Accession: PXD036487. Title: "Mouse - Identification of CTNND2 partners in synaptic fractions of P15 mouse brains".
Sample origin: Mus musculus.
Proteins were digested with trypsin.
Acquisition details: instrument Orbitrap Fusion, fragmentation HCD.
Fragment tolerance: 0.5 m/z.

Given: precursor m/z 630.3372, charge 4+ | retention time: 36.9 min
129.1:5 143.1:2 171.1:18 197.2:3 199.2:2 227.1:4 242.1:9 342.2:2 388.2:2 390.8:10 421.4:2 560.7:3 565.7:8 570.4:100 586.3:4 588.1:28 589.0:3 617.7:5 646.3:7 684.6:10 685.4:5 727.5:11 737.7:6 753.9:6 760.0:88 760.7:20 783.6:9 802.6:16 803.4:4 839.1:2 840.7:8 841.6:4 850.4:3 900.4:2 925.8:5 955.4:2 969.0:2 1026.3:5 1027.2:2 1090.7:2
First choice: LGAPENSGISTLERGQKPPPTPSGK
Certainty: 0.99
Other possibilities: -
Modifications: none; Calculated mass: 2517.3187 Da; Bonds covered: 12 of 24; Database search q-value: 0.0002; Protein match: FERM, ARHGEF and pleckstrin domain-containing protein 1 (Farp1, F8VPU2); Residues: 14-38; Organism: Mus musculus
Ion assignments: 570.4 = b12++ | 760.0 = y22+++ | 171.1 = b2+ | 802.6 = y24+++ | 727.5 = y21+++ | 390.8 = y8++ | 684.6 = y20+++ | 783.6 = y23+++ | 242.1 = b3+ | 840.7 = y16++ | 129.1 = y1-H2O+ | 1026.3 = y20++ | 925.8 = y18++ | 617.7 = y18+++ | 586.3 = y6+ | 388.2 = y4+ | 969.0 = y19++